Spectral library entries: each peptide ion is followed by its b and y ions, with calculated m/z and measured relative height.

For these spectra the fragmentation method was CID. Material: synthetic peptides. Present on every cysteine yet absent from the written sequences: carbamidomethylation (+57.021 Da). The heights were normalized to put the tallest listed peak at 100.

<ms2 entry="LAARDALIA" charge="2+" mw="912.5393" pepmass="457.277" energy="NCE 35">
<mz>185.128 203.139 256.166 264.150 316.223 356.211 365.216 387.260 400.735 412.753 502.287 527.294 598.331 658.388 711.415 729.425 800.462 824.499</mz>
<h>2 10 1 1 1 12 1 1 1 100 1 1 4 1 69 4 1 4</h>
<assignment>"b2" "y2" "b3" "b5(2+)" "y3" "b7(2+)" "y7(2+)" "y4" "y8(2+)" "b8(2+)" "y5" "b5" "b6" "y6" "b7" "y7" "y8" "b8"</assignment>
</ms2>

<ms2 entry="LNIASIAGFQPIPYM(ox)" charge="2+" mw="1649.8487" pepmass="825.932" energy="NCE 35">
<mz>329.117 341.218 412.255 426.169 499.287 539.253 612.372 636.306 683.409 740.430 764.365 887.499 911.433 968.455 1015.557 1039.492 1112.610 1152.576 1225.694 1239.608 1310.645 1322.747 1423.729 1485.810 1537.772</mz>
<h>9 7 7 100 4 11 13 31 18 6 53 29 6 20 15 21 3 8 46 3 1 1 1 1 1</h>
<assignment>"y2" "b3" "b4" "y3" "b5" "y4" "b6" "y5" "b7" "b8" "y6" "b9" "y7" "y8" "b10" "y9" "b11" "y10" "b12" "y11" "y12" "b13" "y13" "b14" "y14"</assignment>
</ms2>

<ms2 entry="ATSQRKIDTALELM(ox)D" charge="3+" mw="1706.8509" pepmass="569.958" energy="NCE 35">
<mz>173.092 260.124 281.080 388.183 393.235 394.164 450.749 501.272 523.207 536.791 544.284 593.333 636.291 657.854 660.845 672.379 707.328 714.396 724.874 768.390 785.463 787.914 808.376 818.914 900.490 923.403 1001.537 1072.575 1185.659</mz>
<h>1 1 17 1 1 16 3 2 5 7 3 28 2 49 1 1 1 100 1 3 1 78 1 1 1 1 1 1 1</h>
<assignment>"b2" "b3" "y2" "b4" "b7(2+)" "y3" "b8(2+)" "b9(2+)" "y4" "b10(2+)" "b5" "b11(2+)" "y5" "b12(2+)" "y11(2+)" "b6" "y6" "b13(2+)" "y12(2+)" "y13(2+)" "b7" "b14(2+)" "y7" "y14(2+)" "b8" "y8" "b9" "b10" "b11"</assignment>
</ms2>

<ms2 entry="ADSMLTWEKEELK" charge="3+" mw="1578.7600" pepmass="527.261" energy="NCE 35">
<mz>147.113 187.071 195.123 259.645 260.197 274.103 323.692 388.213 389.239 405.144 481.253 518.228 518.282 531.750 531.777 588.319 596.271 619.276 646.377 653.839 660.792 697.355 717.334 754.869 775.420 805.355 934.398 961.499 1062.492 1062.547 1175.631 1191.535 1320.578</mz>
<h>1 9 1 1 5 1 1 2 1 1 3 3 3 6 6 40 1 1 1 12 2 100 1 12 1 1 1 1 1 1 1 1 1</h>
<assignment>"y1" "b2" "y3(2+)" "y4(2+)" "y2" "b3" "y5(2+)" "y6(2+)" "y3" "b4" "y7(2+)" "b5" "y4" "b9(2+)" "y8(2+)" "y9(2+)" "b10(2+)" "b6" "y5" "y10(2+)" "b11(2+)" "y11(2+)" "b12(2+)" "y12(2+)" "y6" "b7" "b8" "y7" "b9" "y8" "y9" "b10" "b11"</assignment>
</ms2>

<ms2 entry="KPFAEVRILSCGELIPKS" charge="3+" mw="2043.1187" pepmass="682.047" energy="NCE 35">
<mz>226.155 234.145 279.186 287.155 331.198 372.219 373.223 414.740 444.261 444.282 452.234 471.282 495.750 527.824 552.292 557.366 571.340 573.303 651.355 672.372 679.866 686.408 686.884 736.419 743.430 744.387 800.929 800.940 828.473 836.459 857.471 903.460 905.998 909.993 941.557 958.519 970.045 990.492 1054.641 1103.577 1141.673 1216.661 1301.703 1358.725 1372.762 1471.830 1487.767 1600.852 1600.873 1713.936</mz>
<h>12 1 1 1 20 1 1 1 1 1 1 1 1 1 1 2 1 5 1 4 1 1 1 13 1 12 48 48 1 6 100 1 2 11 1 35 2 1 1 1 2 1 1 1 1 1 1 1 1 1</h>
<assignment>"b2" "y2" "y5(2+)" "b5(2+)" "y3" "y7(2+)" "b3" "b7(2+)" "b4" "y4" "y8(2+)" "b8(2+)" "y9(2+)" "b9(2+)" "y10(2+)" "y5" "b10(2+)" "b5" "b11(2+)" "b6" "b12(2+)" "y6" "y12(2+)" "y13(2+)" "y7" "b13(2+)" "b14(2+)" "y14(2+)" "b7" "y15(2+)" "b15(2+)" "y8" "b16(2+)" "y16(2+)" "b8" "y17(2+)" "b17(2+)" "y9" "b9" "y10" "b10" "y11" "b11" "b12" "y12" "y13" "b13" "b14" "y14" "b15"</assignment>
</ms2>

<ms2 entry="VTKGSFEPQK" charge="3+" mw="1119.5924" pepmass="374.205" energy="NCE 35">
<mz>138.089 147.113 165.113 186.616 201.123 237.140 251.137 275.171 310.674 324.671 329.218 368.187 372.224 386.240 396.698 423.721 460.745 473.272 487.751 501.267 511.269 620.340 648.335 735.367 749.383 792.389 846.436</mz>
<h>1 2 1 6 4 1 1 2 3 1 1 1 1 1 1 1 18 1 1 4 100 3 1 1 2 2 1</h>
<assignment>"y2(2+)" "y1" "b3(2+)" "y3(2+)" "b2" "b5(2+)" "y4(2+)" "y2" "b6(2+)" "y5(2+)" "b3" "y6(2+)" "y3" "b4" "y7(2+)" "b8(2+)" "y8(2+)" "b5" "b9(2+)" "y4" "y9(2+)" "b6" "y5" "y6" "b7" "y7" "b8"</assignment>
</ms2>

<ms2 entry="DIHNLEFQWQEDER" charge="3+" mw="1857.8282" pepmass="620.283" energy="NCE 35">
<mz>175.119 229.118 297.156 304.162 338.648 361.677 366.177 419.188 431.688 435.211 480.220 495.717 499.241 548.231 569.252 592.280 593.304 633.773 656.309 676.290 690.315 720.831 722.347 747.336 778.344 815.866 842.866 862.369 869.415 872.408 990.428 997.474 1137.496 1183.553 1266.539</mz>
<h>1 1 1 18 12 5 2 21 60 20 1 16 77 72 38 100 10 4 56 74 1 27 48 2 15 2 12 85 22 1 5 56 1 8 1</h>
<assignment>"y1" "b2" "b5(2+)" "y2" "y5(2+)" "b6(2+)" "b3" "y3" "y6(2+)" "b7(2+)" "b4" "y7(2+)" "b8(2+)" "y4" "y8(2+)" "b9(2+)" "b5" "y9(2+)" "b10(2+)" "y5" "y10(2+)" "b11(2+)" "b6" "y11(2+)" "b12(2+)" "y12(2+)" "b13(2+)" "y6" "b7" "y13(2+)" "y7" "b8" "y8" "b9" "y9"</assignment>
</ms2>

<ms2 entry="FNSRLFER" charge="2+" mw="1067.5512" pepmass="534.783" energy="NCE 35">
<mz>175.119 253.130 262.119 304.162 309.672 349.151 383.206 404.227 451.230 461.249 505.252 564.314 618.336 720.415 765.404 807.447 894.447 921.490</mz>
<h>43 2 13 7 1 4 3 15 22 10 49 37 10 4 20 5 100 18</h>
<assignment>"y1" "b4(2+)" "b2" "y2" "b5(2+)" "b3" "b6(2+)" "y6(2+)" "y3" "y7(2+)" "b4" "y4" "b5" "y5" "b6" "y6" "b7" "y7"</assignment>
</ms2>

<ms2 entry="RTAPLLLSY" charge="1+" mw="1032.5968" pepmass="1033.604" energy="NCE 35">
<mz>329.193 382.197 426.246 495.281 539.330 608.365 652.414 705.418 765.498 776.455 852.530 877.503</mz>
<h>9 2 3 5 19 3 34 25 58 14 100 2</h>
<assignment>"b3" "y3" "b4" "y4" "b5" "y5" "b6" "y6" "b7" "y7" "b8" "y8"</assignment>
</ms2>

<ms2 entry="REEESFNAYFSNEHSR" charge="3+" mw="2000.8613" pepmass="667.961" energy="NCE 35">
<mz>200.109 208.100 262.151 264.630 286.151 316.138 321.651 365.167 389.672 399.210 415.194 438.702 446.693 482.212 520.233 528.253 544.236 555.752 563.744 612.773 631.268 637.278 642.295 680.794 686.307 729.327 737.815 778.337 794.345 802.337 870.866 876.396 892.380 914.382 923.387 963.417 1039.459 1110.496 1126.480 1224.539 1273.548 1360.580 1371.608 1458.640 1474.623 1587.682 1603.666</mz>
<h>1 1 11 1 1 1 2 12 2 15 3 18 9 39 15 10 9 8 10 4 16 9 21 1 1 79 1 20 3 9 17 100 28 11 4 78 27 8 31 1 5 2 1 1 1 1 2</h>
<assignment>"y3(2+)" "b3(2+)" "y2" "y4(2+)" "b2" "b5(2+)" "y5(2+)" "y6(2+)" "b6(2+)" "y3" "b3" "y7(2+)" "b7(2+)" "b8(2+)" "y8(2+)" "y4" "b4" "y9(2+)" "b9(2+)" "y10(2+)" "b5" "b10(2+)" "y5" "b11(2+)" "y11(2+)" "y6" "b12(2+)" "b6" "y13(2+)" "b13(2+)" "b14(2+)" "y7" "b7" "b15(2+)" "y15(2+)" "b8" "y8" "y9" "b9" "y10" "b10" "b11" "y11" "y12" "b12" "y13" "b13"</assignment>
</ms2>